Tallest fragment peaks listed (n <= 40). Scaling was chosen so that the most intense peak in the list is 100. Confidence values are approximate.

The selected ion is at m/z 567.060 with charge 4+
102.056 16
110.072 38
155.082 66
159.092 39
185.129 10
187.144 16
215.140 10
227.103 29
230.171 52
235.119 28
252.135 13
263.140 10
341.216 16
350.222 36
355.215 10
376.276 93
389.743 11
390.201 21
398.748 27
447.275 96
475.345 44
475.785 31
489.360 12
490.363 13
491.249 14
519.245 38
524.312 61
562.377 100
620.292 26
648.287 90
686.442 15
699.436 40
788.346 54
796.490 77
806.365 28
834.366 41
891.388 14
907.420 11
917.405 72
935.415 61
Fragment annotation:
y3: 562.377
y6++: 447.275
y1: 376.276
b3: 648.287
y5: 796.490
b5-H2O: 917.405
int. PG: 155.082
b5: 935.415
y8++: 524.312
cleaved tag: 230.171
y2: 475.345
b4: 834.366
y4: 699.436
Imm-W: 159.092
b2: 519.245
Imm-H: 110.072
y4++: 350.222
y7++: 475.785
int. PH: 235.119
y5++: 398.748
a3: 620.292
b1: 390.201
Imm-E: 102.056
int. TI-CO: 187.144
y4-H2O++: 341.216
a2: 491.249
int. PGP: 252.135
a5: 907.420
y5-H2O++: 389.743
int. IA: 185.129
int. TI: 215.140
Assignment: (+229.16)-C(+57.02)EEWTIAVPGPPHSVK(+229.16) [very strong, 99%]
Chemical formula: C97[13C]8H163N23[15N]2O28S | Monoisotopic mass: 2264.2029 Da | Matched intensity: 87% | Cleavages seen: 13 of 15 | Protein's organism: Mus musculus | Residues whose order the peaks leave open: I6-V8

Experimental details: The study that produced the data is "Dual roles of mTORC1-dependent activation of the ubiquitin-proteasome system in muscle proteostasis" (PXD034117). The sample is from Mus musculus. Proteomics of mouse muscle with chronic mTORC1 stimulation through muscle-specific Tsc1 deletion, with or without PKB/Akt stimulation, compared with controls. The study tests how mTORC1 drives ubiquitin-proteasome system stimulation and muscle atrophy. Sample details: material: skeletal muscle. Protease: trypsin. The peptides were measured on Q Exactive HF.